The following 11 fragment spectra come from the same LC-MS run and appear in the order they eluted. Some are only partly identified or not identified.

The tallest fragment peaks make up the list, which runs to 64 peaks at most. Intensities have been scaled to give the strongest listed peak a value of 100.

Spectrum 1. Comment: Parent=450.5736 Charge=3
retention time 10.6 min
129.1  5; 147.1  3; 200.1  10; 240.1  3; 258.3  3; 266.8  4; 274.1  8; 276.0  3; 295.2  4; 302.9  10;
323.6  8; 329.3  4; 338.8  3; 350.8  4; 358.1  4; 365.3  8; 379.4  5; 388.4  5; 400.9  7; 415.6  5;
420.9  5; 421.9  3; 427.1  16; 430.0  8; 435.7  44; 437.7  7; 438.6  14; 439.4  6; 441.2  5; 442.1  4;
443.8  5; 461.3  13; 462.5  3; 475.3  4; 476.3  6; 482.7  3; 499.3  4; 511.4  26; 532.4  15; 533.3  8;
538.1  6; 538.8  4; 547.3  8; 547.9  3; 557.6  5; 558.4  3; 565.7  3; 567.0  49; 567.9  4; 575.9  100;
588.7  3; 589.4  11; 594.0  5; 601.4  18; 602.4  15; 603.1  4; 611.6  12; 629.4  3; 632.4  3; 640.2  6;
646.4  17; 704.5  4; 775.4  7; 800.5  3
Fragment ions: y1 +K = 147.1, y3 +K[Carbamidomethyl]E = 461.3, y4 +A = 532.4, y5 +N = 646.4, y5++ = 323.6, y6 +E = 775.4, y7++ +V = 437.7, y8++ +F = 511.4, y9++ +E = 575.9, y10+++ +K = 427.1, b2 +AK = 200.1, b3 +E = 329.3, b4 +F = 476.3, b6 +VE = 704.5, y1-H2O = 129.1, y9-H2O++ = 567.0, a5 = 547.3, y3 iso1 = 462.5
Peptide candidates:
1) AKEFVENAK[Carbamidomethyl]EK | probable, 90%
Molecular formula: C59H96N16O20
Observed mass: 1348.699 Da

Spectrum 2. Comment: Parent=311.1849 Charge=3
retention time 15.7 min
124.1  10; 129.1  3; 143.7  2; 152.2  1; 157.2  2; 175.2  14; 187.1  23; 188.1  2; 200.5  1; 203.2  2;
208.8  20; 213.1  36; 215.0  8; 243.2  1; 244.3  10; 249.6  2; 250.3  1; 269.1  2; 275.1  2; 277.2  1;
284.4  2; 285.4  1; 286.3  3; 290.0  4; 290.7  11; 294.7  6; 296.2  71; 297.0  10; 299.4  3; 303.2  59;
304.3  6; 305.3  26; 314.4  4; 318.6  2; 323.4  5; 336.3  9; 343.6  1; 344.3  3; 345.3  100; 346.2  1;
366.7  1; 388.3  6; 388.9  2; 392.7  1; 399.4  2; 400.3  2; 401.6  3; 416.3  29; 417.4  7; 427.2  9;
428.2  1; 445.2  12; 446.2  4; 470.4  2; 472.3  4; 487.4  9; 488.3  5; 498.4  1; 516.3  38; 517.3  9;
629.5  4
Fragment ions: y1 +R = 175.2, y2 +K = 303.2, y3 +I = 416.3, y3++ = 208.8, y4 +A = 487.4, y4++ = 244.3, y5++ +T = 294.7, y6++ +T[Dehydrated] = 336.3, b3 +M[Oxidation]LT[Dehydrated] = 344.3, b4 +T = 445.2, b5 +A = 516.3, b6 +I = 629.5, y1-H2O = 157.2, b4-H2O = 427.2, b5-H2O++ = 249.6, p-H2O+++ = 305.3, y3 iso1 = 417.4, b4-H2O iso1 = 428.2, b4 iso1 = 446.2, b5 iso1 = 517.3
Peptide candidates:
1) M[Oxidation]LT[Dehydrated]TAIKR | favoured, 65%
2) M[Oxidation]LTT[Dehydrated]AIKR | outside chance, 10%
Observed mass: 930.533 Da

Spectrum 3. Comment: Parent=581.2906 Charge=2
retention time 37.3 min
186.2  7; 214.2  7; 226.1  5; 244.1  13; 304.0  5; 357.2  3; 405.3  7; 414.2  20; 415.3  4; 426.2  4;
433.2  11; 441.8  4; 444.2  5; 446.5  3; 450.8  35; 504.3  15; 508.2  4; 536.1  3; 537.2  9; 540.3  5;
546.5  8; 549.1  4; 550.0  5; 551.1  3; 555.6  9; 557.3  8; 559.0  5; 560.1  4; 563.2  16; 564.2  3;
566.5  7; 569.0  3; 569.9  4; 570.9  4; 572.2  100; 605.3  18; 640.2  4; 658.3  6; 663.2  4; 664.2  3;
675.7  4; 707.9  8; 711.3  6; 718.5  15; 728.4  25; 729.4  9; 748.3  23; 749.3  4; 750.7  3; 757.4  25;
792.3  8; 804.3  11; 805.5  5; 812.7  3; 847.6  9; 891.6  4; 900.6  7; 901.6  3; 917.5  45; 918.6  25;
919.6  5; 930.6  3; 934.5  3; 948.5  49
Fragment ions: y3 +EER = 433.2, y4 +A = 504.3, y5 +T = 605.3, y6 +L = 718.5, y7 +E = 847.6, y8 +T = 948.5, b2 +[Carbamidomethyl]-GV = 214.2, b4 +TE = 444.2, b5 +L = 557.3, b6 +T = 658.3, b4-H2O = 426.2, a2 = 186.2, p-H2O++ = 572.2
Peptide candidates:
1) [Carbamidomethyl]-GVTELTAEER | uncertain, 60%
Observed mass: 1160.567 Da

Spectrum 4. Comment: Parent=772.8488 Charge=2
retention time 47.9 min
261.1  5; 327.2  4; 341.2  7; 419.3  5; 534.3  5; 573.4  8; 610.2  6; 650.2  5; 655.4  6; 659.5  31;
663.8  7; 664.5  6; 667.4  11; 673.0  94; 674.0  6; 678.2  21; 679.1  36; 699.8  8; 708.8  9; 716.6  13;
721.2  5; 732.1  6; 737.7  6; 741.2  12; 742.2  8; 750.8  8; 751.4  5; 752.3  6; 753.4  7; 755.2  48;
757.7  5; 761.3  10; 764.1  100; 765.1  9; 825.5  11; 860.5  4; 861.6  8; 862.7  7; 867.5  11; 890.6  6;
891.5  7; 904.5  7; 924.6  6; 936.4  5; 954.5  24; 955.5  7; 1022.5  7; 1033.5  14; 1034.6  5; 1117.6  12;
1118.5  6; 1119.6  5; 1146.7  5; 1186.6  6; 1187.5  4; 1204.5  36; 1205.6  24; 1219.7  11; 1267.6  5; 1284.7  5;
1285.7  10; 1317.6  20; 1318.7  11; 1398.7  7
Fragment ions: y3 +GGK = 261.1, y5 +GT = 419.3, y6 +D = 534.3, y8 +GS = 678.2, y9 +M[Oxidation] = 825.5, y10 +E = 954.5, y11 +Y = 1117.6, y12 +S = 1204.5, y13 +I = 1317.6, y13++ = 659.5, b3 +[Carbamidomethyl]-GII = 341.2, b7 = 867.5, b8 +G = 924.6, b12 = 1284.7, b14 +GG = 1398.7, y10-H2O = 936.4, y12-H2O = 1186.6, b5-H2O = 573.4, b12-NH3 = 1267.6, p-H2O++ = 764.1, y10 iso1 = 955.5, y11 iso1 = 1118.5, y12 iso1 = 1205.6, y13 iso1 = 1318.7
Peptide candidates:
1) [Carbamidomethyl]-GIISYEM[Oxidation]GSDGTGGK | favoured, 65%
Observed mass: 1543.683 Da

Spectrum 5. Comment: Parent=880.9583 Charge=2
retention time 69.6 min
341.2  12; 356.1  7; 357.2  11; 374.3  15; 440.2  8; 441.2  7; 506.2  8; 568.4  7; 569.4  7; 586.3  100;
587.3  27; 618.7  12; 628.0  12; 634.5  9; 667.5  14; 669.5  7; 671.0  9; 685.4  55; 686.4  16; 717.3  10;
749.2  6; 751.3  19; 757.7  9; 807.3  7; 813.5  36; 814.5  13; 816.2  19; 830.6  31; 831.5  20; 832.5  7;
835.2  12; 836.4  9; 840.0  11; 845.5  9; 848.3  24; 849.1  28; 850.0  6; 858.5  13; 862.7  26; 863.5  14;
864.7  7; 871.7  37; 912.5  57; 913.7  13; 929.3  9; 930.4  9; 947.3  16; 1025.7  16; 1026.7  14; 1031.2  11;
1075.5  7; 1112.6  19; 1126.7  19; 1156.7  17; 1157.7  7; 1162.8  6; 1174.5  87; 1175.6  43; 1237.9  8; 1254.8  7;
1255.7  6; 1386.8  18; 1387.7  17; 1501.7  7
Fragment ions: y3 +QVK = 374.3, y5 +PD = 586.3, y6 +V = 685.4, y7 +K = 813.5, y8 +V = 912.5, y9 +I = 1025.7, y10 +T = 1126.7, y11 +Q = 1254.8, y11++ = 628.0, b4 = 506.2, b7 +QTI = 848.3, b8 +V = 947.3, b9 +K = 1075.5, b10 +V = 1174.5, b12 +PD = 1386.8, b14++ +QV = 807.3, y3-NH3 = 357.2, y5-H2O = 568.4, y5-NH3 = 569.4, b6-H2O = 717.3, b8-NH3 = 930.4, p-H2O++ = 871.7, y5 iso1 = 587.3, y6 iso1 = 686.4, y7 iso1 = 814.5, y8 iso1 = 913.7, b10 iso1 = 1175.6, y11 iso1 = 1255.7, b12 iso1 = 1387.7
Peptide candidates:
1) VC[Carbamidomethyl]MDQTIVKVPDQVK selected as M+1 | secure, 99%
Molecular formula: C75H130N20O24S2
Observed mass: 1759.902 Da (M+1 peak)

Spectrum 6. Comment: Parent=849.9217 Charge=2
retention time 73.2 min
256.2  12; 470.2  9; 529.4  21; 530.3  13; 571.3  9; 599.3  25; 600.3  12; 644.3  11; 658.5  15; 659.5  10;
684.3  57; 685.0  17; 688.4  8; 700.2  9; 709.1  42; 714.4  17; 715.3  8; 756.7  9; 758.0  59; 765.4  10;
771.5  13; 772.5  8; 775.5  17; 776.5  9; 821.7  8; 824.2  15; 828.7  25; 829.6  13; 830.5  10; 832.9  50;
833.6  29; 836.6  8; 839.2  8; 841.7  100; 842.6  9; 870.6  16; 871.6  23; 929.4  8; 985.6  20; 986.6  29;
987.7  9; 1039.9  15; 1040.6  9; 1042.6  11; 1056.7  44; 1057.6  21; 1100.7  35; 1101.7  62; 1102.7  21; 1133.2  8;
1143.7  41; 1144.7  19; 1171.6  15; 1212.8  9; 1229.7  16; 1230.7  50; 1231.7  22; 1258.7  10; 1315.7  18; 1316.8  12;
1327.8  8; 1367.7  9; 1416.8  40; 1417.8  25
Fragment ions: y5 = 529.4, y6 +E = 658.5, y7 +I = 771.5, y8 +V = 870.6, y9 +D = 985.6, y10 +N[Deamidated] = 1100.7, y11 +E = 1229.7, y12++ +H = 684.3, y14++ +QF = 821.7, b4 = 470.2, b5 +E = 599.3, b6 +N[Deamidated] = 714.4, y2-H2O = 256.2, a5 = 571.3, b5 iso1 = 600.3, b6 iso1 = 715.3, y7 iso1 = 772.5
Peptide candidates:
1) GQFHEN[Deamidated]DVIEGVVVR | probable, 85%
Molecular formula: C74H115N21O25
Observed mass: 1697.829 Da

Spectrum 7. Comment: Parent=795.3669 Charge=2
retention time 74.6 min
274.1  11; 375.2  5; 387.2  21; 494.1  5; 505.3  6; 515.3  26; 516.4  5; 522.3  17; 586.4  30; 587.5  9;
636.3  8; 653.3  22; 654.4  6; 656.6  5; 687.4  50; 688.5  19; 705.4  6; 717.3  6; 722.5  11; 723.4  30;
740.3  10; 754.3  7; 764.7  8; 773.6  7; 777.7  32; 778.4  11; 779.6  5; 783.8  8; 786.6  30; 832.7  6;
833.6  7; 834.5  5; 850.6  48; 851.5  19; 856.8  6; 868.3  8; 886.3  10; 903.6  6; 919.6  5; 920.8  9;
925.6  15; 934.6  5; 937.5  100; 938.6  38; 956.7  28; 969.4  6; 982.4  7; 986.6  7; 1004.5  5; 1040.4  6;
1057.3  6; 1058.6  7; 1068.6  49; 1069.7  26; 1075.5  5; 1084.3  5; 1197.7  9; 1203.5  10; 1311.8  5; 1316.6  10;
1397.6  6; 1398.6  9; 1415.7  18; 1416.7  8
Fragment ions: y2 +VR = 274.1, y3 +L = 387.2, y4 +Q = 515.3, y5 +A = 586.4, y6 +T = 687.4, y7 +Y = 850.6, y8 +S = 937.5, y9 +M = 1068.6, y10 +E = 1197.7, y11 +N = 1311.8, b4 = 522.3, b5 +M = 653.3, b6 +S = 740.3, b8 +YT = 1004.5, b9 +A = 1075.5, b10 +Q = 1203.5, b11 +L = 1316.6, b12 +V = 1415.7, y8-H2O = 919.6, b3-H2O = 375.2, b4-NH3 = 505.3, b5-NH3 = 636.3, b6-NH3 = 723.4, b7-NH3 = 886.3, b9-H2O = 1057.3, b12-H2O = 1397.6, b12-NH3 = 1398.6, p-H2O++ = 786.6, y4 iso1 = 516.4, y5 iso1 = 587.5, b5 iso1 = 654.4, y6 iso1 = 688.5, y7 iso1 = 851.5, y8 iso1 = 938.6, y9 iso1 = 1069.7, b12 iso1 = 1416.7
Peptide candidates:
1) YDNEMSYTAQLVR | secure, 99%
Molecular formula: C68H104N18O24S
Observed mass: 1588.719 Da
Cleavage: one end was not made by the enzyme

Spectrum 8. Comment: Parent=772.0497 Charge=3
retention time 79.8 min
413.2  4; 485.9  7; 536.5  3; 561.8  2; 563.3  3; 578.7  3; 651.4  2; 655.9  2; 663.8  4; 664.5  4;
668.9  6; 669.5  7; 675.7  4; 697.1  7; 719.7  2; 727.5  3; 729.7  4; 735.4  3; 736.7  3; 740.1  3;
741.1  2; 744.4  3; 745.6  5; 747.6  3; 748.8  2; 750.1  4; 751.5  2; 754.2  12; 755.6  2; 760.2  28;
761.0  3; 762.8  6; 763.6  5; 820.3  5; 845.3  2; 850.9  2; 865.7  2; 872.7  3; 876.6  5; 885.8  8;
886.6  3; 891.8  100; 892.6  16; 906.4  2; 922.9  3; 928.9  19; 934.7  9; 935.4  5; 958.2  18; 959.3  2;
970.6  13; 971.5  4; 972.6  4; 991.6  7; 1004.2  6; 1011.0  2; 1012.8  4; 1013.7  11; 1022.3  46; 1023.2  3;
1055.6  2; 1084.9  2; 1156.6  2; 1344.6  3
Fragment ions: y10++ = 536.5, y14++ = 727.5, y17++ +LNA = 876.6, y18++ +Y = 958.2, y19++ +Q = 1022.3, b4 = 563.3, b9 = 1055.6, b10 +T = 1156.6, b12 +ST = 1344.6, y15-H2O++ or y15-NH3++ = 754.2, y9 or b18++ = 970.6
Peptide candidates:
1) [Carbamidomethyl]-DVQYLNAHGTSTPVGDLNEVK | favoured, 65%
2) D[Carbamidomethyl]VQYLNAHGTSTPVGDLNEVK | outside chance, 5%
Observed mass: 2313.127 Da

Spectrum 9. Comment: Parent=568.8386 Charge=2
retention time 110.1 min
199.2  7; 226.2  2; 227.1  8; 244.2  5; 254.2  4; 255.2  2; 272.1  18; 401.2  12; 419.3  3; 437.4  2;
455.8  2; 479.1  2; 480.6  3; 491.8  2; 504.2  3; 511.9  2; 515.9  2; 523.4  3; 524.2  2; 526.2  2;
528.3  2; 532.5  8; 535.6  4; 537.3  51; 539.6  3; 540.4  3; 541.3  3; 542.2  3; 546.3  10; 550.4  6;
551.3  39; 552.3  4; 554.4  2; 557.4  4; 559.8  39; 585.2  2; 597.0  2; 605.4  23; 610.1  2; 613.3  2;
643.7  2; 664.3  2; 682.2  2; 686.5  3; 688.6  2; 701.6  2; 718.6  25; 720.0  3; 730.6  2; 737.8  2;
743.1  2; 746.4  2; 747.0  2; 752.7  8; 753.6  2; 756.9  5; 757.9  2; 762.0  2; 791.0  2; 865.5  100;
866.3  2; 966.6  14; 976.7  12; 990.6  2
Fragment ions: y5 = 605.4, y6 +L = 718.6, y7 +F = 865.5, y8 +T = 966.6, b2 +[Carbamidomethyl]-LT = 272.1, b3 +F = 419.3, b4 +L = 532.5, b8 = 990.6, y6-NH3 = 701.6, b2-H2O = 254.2, b3-H2O = 401.2, a2 = 244.2, p-H2O++ = 559.8
Peptide candidates:
1) [Carbamidomethyl]-LTFLPYVVK | favoured, 65%
Observed mass: 1135.663 Da

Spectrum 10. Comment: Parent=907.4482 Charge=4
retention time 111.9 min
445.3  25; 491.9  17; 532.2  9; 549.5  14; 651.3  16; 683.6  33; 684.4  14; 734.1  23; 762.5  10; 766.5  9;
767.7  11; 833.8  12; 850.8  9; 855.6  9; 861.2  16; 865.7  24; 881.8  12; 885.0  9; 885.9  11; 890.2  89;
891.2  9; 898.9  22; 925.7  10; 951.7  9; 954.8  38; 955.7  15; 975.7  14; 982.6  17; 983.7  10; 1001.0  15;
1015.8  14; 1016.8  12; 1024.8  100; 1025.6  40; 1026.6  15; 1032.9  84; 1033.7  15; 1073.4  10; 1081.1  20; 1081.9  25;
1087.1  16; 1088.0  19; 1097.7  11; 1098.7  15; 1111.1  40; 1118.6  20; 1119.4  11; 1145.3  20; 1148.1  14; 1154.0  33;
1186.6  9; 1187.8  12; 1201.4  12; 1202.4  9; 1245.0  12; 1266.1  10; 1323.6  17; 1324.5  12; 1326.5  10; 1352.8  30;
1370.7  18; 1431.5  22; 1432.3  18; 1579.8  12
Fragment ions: y6 = 762.5, y8 +GY = 982.6, y8++ = 491.9, y9 +N[Deamidated] = 1097.7, y9++ = 549.5, y17++ = 1024.8, y17+++ = 683.6, y18++ +L = 1081.1, y20++ +NV = 1187.8, y21++ +N = 1245.0, y22++ +Y = 1326.5, y24++ +PI = 1431.5, y26+++ +PH = 1032.9, y27+++ +Y = 1087.1, y29+++ +EA = 1154.0, b5 = 532.2, b7 +PH = 766.5, b13++ = 734.1, b14 +L = 1579.8, b21++ = 1201.4, b22++ +E = 1266.1, b23++ +N[Deamidated] = 1323.6, y24+++ or b17-H2O++ = 954.8, y8 iso1 = 983.7
Peptide candidates:
1) APEAYPHPIYNNVLPHIDVFLEN[Deamidated]GYTKEEQK | probable, 90%
Molecular formula: C167H244N40O51
Observed mass: 3625.764 Da

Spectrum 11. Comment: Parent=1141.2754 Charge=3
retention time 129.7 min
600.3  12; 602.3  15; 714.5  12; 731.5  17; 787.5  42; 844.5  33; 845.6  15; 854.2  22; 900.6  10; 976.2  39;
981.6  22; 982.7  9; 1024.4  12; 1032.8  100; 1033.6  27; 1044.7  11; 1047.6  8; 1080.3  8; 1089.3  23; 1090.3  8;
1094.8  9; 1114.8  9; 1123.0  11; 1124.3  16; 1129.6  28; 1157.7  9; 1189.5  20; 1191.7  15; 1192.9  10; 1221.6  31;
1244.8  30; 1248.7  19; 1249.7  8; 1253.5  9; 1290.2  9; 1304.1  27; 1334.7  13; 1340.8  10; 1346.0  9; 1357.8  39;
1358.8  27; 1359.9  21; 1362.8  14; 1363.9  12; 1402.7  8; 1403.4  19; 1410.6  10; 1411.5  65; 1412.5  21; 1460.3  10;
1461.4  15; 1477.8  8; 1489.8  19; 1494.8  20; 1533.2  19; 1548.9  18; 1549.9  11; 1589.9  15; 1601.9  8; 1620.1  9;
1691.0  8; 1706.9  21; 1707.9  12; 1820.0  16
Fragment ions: y5 = 602.3, y6 +E = 731.5, y7 +L = 844.5, y8 +H = 981.6, y9 +L = 1094.8, y10 +P = 1191.7, y11 +G = 1248.7, y19++ = 1032.8, y24++ = 1304.1, y27++ +VSQ = 1461.4, y28++ +G = 1489.8, y30++ +LS = 1589.9, b6 = 600.3, b10 = 1044.7, b11 +I = 1157.7, b13 +SL = 1357.8, b15 +PF = 1601.9, b24++ = 1221.6, b27++ +HLE = 1410.6, b28++ +V = 1460.3, y16-NH3 = 1691.0, y21-H2O++ = 1124.3, b13-NH3 = 1340.8, a8 or y22-H2O+++ = 787.5, b12 or y23-H2O++ = 1244.8, y7 iso1 = 845.6, y8 iso1 = 982.7, y10 iso1 = 1192.9, y11 iso1 = 1249.7, b13 iso1 = 1358.8
Peptide candidates:
1) KDLSGVSQTQISLPFISAGEN[Deamidated]GPLHLEVNLTR | probable, 95%
Molecular formula: C150H245N41O50
Observed mass: 3420.804 Da

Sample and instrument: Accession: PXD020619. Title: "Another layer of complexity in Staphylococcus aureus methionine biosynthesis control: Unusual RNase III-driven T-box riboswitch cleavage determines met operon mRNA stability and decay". The sample comes from Staphylococcus aureus subsp. aureus str. Newman. Sample details: strain: Newman; material: cells; medium: chemically defined medium without methionine; treatment: methionine addition after methionine deprivation; dose: 10 mM methionine; time: 60 min after methionine addition; method: Orbitrap Elite, label-free. Digestion enzyme: trypsin. Precursors were fragmented using CID. Low-resolution MS/MS; allow 0.5 m/z on fragment masses.